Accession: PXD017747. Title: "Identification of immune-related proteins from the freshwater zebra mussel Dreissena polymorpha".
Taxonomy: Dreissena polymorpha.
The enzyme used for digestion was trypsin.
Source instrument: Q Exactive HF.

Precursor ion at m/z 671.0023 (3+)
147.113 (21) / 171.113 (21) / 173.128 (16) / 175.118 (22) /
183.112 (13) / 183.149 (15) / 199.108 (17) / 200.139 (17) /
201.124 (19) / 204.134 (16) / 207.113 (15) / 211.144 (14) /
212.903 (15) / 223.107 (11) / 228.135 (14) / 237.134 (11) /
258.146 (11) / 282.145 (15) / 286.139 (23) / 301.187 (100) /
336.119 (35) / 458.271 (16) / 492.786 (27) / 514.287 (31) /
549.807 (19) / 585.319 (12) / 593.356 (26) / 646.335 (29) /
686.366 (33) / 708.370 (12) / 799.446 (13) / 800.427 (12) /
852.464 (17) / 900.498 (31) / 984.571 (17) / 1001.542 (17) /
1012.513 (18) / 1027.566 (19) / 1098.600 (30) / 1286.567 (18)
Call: DGLLNIVGGC[Carbamidomethyl]C[Carbamidomethyl]GTTPAHIR
Estimated probability: 90%
Mods: carbamidomethylation on C10 and carbamidomethylation on C11
Monoisotopic mass: 2009.9775 Da
Matched intensity: 16%
Cleavages seen: 6 of 18
Protein match: methionine synthase (DPMN_096571, A0A9D4L8L3)
Organism: Dreissena polymorpha
Measured neutral mass: 2009.985 Da
Residues whose order the peaks leave open: D1-L3, L4-V7, G8-C10, G12-T14, P15-I18
Peak assignments:
y1: 175.12
a3: 258.15
b3: 286.14
y5: 593.36
y8: 852.46
y9: 1012.51
y12: 1286.57